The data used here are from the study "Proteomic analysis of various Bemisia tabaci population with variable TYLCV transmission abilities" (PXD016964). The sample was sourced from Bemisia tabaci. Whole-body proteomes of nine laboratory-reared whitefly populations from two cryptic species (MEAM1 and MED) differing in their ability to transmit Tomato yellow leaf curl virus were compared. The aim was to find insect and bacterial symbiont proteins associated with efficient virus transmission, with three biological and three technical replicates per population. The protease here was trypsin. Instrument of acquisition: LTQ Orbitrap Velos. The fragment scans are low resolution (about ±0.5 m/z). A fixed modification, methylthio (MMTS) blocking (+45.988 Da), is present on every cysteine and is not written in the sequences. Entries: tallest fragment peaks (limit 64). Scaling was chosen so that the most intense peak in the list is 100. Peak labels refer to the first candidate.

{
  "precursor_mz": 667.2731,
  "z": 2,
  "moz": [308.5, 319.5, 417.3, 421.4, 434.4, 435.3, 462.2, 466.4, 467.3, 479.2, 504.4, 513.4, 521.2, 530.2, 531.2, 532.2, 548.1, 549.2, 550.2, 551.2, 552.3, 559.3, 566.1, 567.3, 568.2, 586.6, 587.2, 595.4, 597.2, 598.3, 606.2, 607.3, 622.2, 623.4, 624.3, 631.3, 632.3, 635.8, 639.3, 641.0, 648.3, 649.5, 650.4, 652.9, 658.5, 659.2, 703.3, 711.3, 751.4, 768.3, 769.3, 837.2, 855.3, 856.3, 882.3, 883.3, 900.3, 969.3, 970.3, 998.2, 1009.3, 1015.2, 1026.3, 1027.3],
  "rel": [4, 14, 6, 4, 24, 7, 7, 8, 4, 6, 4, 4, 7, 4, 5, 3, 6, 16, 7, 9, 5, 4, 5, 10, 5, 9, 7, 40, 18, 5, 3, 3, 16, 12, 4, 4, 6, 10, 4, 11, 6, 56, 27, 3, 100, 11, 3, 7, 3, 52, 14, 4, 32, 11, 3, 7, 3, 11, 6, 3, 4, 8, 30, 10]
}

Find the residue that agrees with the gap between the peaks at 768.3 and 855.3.
The peaks are 87.0 apart, matching serine (S) with residue mass 87.0.

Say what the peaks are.
434.4 = y4+; 435.3 = y4+ iso1; 462.2 = b5-NH3+; 479.2 = b5+; 548.1 = b6-H2O+; 549.2 = b6-NH3+; 550.2 = b6-NH3+ iso1; 566.1 = b6+; 595.4 = y11++; 597.2 = y5+; 598.3 = y5+ iso1; 606.2 = b7-NH3+; 658.5 = p-H2O++; 711.3 = y6+; 768.3 = y7+; 769.3 = y7+ iso1; 837.2 = y8-H2O+; 855.3 = y8+; 856.3 = y8+ iso1; 882.3 = b9-H2O+; 883.3 = b9-NH3+; 900.3 = b9+; 969.3 = y9+; 970.3 = y9+ iso1; 998.2 = b10-NH3+; 1009.3 = y10-NH3+; 1015.2 = b10+; 1026.3 = y10+; 1027.3 = y10+ iso1

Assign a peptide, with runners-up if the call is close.
SGYGNSGNYDSGR
P(correct): 99%
Close rivals: none in contention

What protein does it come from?
RRM domain-containing protein (BEMITA_LOCUS12562, A0A9P0AN00), residues 25 to 37; it is shared, with other genes numbering 1.

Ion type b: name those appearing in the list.
b5, b6, b9 and b10.

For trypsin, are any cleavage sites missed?
None.

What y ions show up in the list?
y4, y5, y6, y7, y8, y9, y10 and y11.